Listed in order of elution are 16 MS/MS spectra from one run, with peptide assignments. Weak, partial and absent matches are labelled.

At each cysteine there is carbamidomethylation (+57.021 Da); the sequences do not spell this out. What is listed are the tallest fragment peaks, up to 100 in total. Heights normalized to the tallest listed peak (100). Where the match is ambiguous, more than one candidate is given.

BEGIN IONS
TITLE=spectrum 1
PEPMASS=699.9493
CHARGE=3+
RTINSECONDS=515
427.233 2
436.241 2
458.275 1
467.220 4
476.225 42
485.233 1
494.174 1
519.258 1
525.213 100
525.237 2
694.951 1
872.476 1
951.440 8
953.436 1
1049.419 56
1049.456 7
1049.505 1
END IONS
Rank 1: no reliable match
Observed mass: 2096.826 Da

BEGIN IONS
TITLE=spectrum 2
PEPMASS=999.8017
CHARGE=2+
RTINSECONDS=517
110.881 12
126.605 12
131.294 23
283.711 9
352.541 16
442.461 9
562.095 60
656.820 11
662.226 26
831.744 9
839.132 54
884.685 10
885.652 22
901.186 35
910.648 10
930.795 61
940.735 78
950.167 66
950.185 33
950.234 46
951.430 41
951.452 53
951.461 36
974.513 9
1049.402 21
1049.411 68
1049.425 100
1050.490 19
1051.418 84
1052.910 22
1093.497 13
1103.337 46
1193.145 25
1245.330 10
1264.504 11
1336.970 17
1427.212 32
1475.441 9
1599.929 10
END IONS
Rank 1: no peptide assigned
Observed mass: 1997.589 Da

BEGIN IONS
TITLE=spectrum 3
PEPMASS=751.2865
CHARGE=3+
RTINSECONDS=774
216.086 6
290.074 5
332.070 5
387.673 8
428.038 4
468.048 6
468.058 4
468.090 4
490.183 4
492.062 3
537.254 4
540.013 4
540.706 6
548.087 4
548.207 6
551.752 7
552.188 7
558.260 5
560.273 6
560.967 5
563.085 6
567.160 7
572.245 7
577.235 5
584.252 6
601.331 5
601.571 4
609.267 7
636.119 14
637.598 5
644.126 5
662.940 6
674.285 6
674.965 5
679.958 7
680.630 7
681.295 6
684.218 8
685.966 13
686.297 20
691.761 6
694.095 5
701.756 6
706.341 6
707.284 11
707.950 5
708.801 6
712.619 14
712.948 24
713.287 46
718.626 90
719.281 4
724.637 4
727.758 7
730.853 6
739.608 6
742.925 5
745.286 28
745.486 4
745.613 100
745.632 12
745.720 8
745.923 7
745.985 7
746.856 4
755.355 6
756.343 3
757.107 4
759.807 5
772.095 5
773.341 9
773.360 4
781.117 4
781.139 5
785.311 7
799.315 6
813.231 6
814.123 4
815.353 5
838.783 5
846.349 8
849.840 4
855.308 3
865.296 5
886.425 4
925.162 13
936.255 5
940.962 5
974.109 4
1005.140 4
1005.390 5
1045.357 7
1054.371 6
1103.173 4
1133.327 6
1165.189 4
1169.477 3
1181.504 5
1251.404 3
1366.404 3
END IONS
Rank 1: QRGSET[Phospho]DT[Phospho]DSEIHESASDK
Certainty: tentative, 60%
Next best: QRGS[Phospho]ET[Phospho]DTDSEIHESASDK (doubtful, 15%); QRGS[Phospho]ETDT[Phospho]DSEIHESASDK (doubtful, 10%)
Protein match: Protein PRRC2C (PRRC2C, Q9Y520)
Observed mass: 2250.838 Da
Assignments, assuming the first:
- 551.752: y10++
- 558.260: b5
- 567.160: b9-NH3++
- 609.267: y11++
- 718.626: precursor-H3PO4+++
- 745.286: precursor-H2O+++
- 745.613: precursor-NH3+++
- 773.341: y7
- 838.783: y14-H2O++
- 886.425: y8
- 1366.404: b11

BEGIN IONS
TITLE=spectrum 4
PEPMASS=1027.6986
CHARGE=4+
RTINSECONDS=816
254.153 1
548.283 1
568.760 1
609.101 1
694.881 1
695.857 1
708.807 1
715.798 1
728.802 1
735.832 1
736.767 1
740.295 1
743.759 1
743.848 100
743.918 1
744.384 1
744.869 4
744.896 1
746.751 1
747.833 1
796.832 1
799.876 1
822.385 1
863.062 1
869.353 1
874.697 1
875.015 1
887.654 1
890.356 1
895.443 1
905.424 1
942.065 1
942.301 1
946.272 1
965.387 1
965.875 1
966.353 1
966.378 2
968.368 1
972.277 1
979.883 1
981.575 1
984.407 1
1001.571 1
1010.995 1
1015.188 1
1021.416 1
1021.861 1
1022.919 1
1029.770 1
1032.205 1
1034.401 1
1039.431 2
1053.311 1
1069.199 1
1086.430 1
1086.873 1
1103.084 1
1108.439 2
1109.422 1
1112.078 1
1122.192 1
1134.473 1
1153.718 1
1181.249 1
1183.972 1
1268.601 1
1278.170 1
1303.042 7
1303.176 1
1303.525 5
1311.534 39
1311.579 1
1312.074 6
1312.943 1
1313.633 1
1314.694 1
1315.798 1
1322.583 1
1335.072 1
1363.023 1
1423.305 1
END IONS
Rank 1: unknown
Observed mass: 4106.765 Da

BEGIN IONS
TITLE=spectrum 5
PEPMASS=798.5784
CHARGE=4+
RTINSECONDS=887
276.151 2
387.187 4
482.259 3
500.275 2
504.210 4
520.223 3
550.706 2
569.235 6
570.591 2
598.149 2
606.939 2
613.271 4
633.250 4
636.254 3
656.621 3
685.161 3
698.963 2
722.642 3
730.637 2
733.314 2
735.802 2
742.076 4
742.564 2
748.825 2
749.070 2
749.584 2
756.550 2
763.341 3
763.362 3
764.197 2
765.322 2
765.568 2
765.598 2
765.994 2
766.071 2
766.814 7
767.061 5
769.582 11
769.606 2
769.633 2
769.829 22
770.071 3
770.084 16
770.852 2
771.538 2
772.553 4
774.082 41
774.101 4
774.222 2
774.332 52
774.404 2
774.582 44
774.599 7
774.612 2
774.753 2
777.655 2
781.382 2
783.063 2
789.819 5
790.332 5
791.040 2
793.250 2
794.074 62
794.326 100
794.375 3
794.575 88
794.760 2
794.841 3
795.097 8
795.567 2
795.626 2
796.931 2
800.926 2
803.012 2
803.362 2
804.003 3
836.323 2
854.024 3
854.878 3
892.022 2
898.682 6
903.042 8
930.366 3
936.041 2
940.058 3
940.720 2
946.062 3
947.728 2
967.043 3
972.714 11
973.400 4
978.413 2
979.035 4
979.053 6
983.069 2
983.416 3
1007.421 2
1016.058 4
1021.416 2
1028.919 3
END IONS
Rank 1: unassigned
Observed mass: 3190.284 Da

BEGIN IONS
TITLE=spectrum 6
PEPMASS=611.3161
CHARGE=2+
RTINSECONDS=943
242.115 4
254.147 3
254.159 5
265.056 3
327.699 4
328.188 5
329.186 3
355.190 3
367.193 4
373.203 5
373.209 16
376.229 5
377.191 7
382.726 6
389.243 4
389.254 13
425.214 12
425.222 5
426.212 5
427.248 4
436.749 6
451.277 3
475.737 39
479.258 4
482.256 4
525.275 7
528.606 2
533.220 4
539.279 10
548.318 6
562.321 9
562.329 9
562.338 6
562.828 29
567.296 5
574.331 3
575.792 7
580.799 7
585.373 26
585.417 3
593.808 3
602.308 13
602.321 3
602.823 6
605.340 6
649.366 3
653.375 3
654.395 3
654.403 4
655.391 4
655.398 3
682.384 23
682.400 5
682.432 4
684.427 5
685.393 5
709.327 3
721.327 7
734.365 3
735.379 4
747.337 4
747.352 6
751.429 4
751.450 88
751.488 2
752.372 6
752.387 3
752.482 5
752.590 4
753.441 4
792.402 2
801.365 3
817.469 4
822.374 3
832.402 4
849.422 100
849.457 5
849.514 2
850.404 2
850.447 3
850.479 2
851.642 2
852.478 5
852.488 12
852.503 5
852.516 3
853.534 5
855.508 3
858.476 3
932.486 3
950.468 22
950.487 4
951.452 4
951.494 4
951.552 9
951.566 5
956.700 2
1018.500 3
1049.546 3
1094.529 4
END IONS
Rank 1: unknown
Observed mass: 1220.618 Da

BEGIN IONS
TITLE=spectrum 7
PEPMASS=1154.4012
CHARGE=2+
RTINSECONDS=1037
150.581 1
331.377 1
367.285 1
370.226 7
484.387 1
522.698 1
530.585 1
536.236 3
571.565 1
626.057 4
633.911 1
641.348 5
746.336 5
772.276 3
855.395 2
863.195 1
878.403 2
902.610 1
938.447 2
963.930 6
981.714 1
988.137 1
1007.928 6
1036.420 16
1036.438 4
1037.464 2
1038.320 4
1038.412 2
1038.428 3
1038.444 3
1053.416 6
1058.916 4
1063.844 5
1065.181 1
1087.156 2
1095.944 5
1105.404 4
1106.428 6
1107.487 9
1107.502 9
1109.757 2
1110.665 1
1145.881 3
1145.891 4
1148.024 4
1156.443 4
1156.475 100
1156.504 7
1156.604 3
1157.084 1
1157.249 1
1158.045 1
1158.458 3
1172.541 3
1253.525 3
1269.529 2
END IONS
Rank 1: unknown
Observed mass: 2306.788 Da

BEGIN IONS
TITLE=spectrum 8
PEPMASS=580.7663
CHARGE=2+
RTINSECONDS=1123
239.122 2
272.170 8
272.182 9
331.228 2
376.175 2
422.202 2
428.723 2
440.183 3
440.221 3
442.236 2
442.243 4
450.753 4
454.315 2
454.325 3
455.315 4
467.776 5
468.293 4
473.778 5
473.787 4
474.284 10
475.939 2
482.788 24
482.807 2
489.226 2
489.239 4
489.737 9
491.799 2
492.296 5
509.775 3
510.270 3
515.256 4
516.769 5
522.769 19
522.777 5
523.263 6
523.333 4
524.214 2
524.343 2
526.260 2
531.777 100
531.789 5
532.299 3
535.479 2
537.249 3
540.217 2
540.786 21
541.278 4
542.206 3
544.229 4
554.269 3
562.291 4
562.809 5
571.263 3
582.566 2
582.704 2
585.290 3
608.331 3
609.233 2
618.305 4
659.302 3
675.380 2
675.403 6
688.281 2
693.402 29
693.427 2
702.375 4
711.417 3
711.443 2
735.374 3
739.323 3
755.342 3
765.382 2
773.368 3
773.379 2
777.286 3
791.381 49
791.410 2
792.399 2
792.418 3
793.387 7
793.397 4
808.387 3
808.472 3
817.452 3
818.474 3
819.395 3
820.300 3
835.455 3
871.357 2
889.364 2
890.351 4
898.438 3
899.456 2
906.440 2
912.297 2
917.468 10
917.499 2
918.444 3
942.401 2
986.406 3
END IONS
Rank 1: LARLS[Phospho]ST[Phospho]PR
Certainty: tentative, 50%
Next best: LARLS[Phospho]S[Phospho]TPR (doubtful, 10%)
Observed mass: 1159.518 Da
Assignments, assuming the first:
- 272.170: y2
- 442.243: y4-H3PO4
- 454.315: b4
- 523.333: b5-H3PO4
- 524.214: y8++
- 531.777: precursor-H3PO4++
- 540.217: y4
- 609.233: y5-H3PO4
- 791.381: b7-H3PO4
- 820.300: y6
- 871.357: b7-H2O
- 889.364: b7
- 986.406: b8

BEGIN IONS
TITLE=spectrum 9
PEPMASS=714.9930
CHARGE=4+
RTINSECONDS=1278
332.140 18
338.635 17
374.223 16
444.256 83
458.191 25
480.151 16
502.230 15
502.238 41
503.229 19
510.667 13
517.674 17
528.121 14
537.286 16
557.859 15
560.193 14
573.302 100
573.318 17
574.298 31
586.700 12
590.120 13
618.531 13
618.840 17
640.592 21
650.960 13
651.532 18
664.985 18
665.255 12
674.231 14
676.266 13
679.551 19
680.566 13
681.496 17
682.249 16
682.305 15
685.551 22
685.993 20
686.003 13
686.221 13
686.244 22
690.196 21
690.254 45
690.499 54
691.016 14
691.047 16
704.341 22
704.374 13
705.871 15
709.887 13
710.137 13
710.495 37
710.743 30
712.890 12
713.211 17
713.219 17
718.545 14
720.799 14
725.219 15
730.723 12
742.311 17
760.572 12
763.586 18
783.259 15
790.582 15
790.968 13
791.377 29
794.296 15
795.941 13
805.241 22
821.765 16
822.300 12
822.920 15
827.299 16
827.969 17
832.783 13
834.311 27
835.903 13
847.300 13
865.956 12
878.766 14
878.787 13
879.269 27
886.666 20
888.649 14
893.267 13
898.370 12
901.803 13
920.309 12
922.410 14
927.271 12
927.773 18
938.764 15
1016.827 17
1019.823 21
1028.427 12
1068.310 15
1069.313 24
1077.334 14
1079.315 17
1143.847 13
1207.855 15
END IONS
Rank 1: unassigned
Observed mass: 2855.943 Da

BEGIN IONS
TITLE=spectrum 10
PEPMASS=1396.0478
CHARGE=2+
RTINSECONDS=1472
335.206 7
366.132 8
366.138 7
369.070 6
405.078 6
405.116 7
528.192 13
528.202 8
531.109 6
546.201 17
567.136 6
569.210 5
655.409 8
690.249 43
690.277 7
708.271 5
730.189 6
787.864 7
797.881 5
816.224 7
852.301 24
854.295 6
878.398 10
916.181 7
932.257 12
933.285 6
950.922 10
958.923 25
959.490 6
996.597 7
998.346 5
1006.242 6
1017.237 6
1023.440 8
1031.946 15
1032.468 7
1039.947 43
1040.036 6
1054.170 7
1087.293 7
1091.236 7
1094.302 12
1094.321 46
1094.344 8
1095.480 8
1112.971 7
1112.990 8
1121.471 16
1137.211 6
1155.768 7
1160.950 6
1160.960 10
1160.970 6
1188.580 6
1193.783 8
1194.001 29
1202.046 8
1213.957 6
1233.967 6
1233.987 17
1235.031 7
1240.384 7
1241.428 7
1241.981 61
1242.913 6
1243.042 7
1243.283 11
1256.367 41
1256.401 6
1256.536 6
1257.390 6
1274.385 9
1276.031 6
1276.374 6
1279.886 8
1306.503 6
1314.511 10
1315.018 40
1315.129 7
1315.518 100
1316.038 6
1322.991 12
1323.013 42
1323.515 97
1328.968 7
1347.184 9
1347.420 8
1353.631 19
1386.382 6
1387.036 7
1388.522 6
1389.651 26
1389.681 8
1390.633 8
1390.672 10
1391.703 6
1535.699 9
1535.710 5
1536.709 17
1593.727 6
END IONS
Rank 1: not identified
Observed mass: 2790.081 Da

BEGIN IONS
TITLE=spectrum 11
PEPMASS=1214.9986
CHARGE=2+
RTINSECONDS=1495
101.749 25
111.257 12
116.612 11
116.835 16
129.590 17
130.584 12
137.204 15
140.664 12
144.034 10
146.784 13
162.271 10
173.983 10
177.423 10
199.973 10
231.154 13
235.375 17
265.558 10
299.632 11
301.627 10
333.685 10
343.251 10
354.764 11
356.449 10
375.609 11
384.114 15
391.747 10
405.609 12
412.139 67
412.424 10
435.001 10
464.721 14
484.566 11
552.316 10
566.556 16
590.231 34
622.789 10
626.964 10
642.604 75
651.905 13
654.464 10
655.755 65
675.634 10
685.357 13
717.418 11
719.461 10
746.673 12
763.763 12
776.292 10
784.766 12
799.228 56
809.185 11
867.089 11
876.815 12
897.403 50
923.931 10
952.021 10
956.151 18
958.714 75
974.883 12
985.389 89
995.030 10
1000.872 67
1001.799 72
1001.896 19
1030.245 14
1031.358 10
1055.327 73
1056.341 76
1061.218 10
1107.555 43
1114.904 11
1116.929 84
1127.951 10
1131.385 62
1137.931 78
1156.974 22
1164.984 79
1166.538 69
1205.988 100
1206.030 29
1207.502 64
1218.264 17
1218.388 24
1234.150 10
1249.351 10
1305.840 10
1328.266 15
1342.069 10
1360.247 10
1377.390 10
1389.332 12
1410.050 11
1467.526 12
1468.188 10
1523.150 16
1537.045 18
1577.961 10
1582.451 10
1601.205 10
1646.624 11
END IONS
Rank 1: IHCTDRPFKCNY[Phospho]CSFDTK
Certainty: doubtful, 20%
Next best: IHCTDRPFKCNYCS[Phospho]FDTK (doubtful, 10%); IHCTDRPFKCNYCSFDT[Phospho]K (doubtful, 5%)
Observed mass: 2427.983 Da
Assignments, assuming the first:
- 1205.988: precursor-H2O++
- 1646.624: y12

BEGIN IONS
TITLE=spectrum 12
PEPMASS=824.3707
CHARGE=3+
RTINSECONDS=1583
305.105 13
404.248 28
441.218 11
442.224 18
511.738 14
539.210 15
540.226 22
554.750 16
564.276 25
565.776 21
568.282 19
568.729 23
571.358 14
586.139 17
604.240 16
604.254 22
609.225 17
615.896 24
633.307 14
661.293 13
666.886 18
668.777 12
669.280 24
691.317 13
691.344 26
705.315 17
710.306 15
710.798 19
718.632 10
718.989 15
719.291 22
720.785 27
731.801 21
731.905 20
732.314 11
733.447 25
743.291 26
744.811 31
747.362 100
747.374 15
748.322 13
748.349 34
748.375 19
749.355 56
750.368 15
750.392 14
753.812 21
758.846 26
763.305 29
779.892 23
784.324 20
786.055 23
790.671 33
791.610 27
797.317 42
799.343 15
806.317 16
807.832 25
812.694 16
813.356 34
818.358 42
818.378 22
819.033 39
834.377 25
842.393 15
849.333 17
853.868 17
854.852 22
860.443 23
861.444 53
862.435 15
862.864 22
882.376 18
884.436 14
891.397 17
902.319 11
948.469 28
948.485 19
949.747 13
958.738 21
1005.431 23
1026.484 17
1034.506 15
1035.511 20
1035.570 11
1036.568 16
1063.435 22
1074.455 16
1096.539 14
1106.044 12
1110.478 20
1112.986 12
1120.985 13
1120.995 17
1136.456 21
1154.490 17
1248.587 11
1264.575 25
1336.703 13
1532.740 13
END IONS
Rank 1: RQSS[Phospho]PSCGPVAETSSIGNGDGISK
Certainty: tentative, 55%
Next best: RQSSPS[Phospho]CGPVAETSSIGNGDGISK (doubtful, 20%); RQS[Phospho]SPSCGPVAETSSIGNGDGISK (doubtful, 15%)
Protein match: Mitogen-activated protein kinase kinase kinase kinase 5 (MAP4K5, Q9Y4K4)
Observed mass: 2470.090 Da
Assignments, assuming the first:
- 404.248: y4
- 441.218: b4-H3PO4
- 568.282: y12++
- 568.729: b10++
- 604.254: b11++
- 668.777: b12++
- 719.291: b13++
- 747.362: y8
- 753.812: b14-H2O++
- 797.317: b15-H2O++
- 806.317: b15++
- 818.358: precursor-H2O+++
- 842.393: b17-H3PO4++
- 853.868: b16-H2O++
- 860.443: y9
- 862.864: b16++
- 882.376: b17-H2O++
- 1034.506: y11
- 1110.478: b22-H2O++
- 1136.456: b10
- 1154.490: b23-NH3++

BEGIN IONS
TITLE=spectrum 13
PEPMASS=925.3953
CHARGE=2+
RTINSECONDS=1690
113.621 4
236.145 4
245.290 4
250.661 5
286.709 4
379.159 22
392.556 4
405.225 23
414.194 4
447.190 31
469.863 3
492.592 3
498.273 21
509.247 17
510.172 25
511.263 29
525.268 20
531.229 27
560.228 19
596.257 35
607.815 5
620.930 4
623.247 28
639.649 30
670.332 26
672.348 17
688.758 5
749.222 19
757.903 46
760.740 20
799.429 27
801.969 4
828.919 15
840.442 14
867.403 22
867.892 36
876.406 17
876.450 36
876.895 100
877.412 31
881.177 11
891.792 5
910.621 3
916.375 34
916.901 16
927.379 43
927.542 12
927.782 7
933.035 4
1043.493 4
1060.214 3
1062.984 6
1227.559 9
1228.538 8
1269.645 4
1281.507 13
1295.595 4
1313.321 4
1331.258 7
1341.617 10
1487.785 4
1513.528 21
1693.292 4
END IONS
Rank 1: FSNCNRHETRY[Phospho]TGK
Certainty: doubtful, 20%
Next best: FSNCNRHET[Phospho]RYTGK (doubtful, 15%); FSNCNRHETRYT[Phospho]GK (doubtful, 15%)
Observed mass: 1848.776 Da
Assignments, assuming the first:
- 876.406: precursor-H3PO4++
- 916.375: b7
- 1227.559: y9
- 1341.617: y10

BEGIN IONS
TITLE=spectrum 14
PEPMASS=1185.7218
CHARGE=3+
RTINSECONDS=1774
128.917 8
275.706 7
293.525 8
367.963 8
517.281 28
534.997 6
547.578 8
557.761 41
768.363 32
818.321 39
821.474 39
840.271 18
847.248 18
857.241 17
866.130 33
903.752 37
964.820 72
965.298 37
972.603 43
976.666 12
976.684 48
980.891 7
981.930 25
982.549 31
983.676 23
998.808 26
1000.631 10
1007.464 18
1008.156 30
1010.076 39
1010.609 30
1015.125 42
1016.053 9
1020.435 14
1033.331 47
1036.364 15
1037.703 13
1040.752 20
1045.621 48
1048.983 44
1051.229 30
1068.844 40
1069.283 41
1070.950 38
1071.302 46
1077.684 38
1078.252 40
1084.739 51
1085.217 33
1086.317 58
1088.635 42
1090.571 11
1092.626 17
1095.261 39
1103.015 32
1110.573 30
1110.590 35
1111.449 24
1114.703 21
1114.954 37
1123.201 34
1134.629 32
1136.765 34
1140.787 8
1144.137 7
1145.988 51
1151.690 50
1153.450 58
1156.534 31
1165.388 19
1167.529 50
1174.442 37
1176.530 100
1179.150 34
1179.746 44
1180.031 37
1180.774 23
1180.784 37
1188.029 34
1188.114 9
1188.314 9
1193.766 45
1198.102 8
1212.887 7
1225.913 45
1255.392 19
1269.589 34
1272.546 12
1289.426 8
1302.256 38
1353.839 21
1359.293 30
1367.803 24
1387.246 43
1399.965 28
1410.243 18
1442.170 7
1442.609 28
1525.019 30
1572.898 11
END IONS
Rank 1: no reliable match
Observed mass: 3554.144 Da

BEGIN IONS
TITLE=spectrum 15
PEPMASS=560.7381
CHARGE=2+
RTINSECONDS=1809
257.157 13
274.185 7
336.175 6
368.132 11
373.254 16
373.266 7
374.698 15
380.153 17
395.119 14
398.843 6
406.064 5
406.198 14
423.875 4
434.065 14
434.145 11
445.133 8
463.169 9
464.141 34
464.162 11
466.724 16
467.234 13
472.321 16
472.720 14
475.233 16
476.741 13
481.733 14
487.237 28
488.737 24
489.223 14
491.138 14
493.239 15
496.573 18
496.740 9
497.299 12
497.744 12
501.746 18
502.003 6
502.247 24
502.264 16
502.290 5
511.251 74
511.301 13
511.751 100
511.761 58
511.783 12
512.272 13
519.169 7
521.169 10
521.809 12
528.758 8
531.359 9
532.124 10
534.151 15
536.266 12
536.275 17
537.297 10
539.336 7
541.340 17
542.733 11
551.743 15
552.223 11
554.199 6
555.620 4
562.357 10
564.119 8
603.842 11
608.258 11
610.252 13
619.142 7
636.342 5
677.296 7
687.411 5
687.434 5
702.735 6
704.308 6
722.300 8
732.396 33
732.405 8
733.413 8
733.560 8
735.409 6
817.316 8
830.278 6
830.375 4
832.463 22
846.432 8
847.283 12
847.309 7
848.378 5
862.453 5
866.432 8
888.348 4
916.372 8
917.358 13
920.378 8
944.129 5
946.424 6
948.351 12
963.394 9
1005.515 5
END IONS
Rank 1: unassigned
Observed mass: 1119.462 Da

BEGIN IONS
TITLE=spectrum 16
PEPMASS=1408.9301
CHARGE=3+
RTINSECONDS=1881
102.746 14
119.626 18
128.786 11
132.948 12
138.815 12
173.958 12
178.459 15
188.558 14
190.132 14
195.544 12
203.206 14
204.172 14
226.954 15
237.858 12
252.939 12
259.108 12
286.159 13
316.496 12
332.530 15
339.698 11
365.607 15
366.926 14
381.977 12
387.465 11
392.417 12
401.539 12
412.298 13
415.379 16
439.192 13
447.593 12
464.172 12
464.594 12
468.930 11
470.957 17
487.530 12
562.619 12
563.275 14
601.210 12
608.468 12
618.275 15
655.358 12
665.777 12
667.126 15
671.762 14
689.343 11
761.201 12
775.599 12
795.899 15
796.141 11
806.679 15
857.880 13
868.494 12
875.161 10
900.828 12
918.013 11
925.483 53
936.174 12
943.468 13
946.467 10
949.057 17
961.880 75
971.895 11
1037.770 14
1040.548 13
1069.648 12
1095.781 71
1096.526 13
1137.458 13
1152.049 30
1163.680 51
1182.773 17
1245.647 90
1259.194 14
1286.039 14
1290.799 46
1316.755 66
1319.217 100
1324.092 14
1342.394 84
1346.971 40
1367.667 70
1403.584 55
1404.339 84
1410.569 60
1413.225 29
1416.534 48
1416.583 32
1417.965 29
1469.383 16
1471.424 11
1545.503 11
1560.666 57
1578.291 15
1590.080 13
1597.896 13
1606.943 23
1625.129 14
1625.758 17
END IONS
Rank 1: none found
Observed mass: 4223.768 Da

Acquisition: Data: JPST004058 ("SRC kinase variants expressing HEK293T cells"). Sample organism: Homo sapiens. HEK293T cells expressing GFP-fused SRC kinase domain variants were compared with GFP-only control cells. Phosphopeptides were enriched and analysed by phosphoproteomics to study the effects of the variants. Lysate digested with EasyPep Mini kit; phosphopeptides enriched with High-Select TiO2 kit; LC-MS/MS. The sample: strain: HEK293T; material: cell lysate; extract: TiO2 phosphopeptide enrichment. Proteins were proteolysed with trypsin.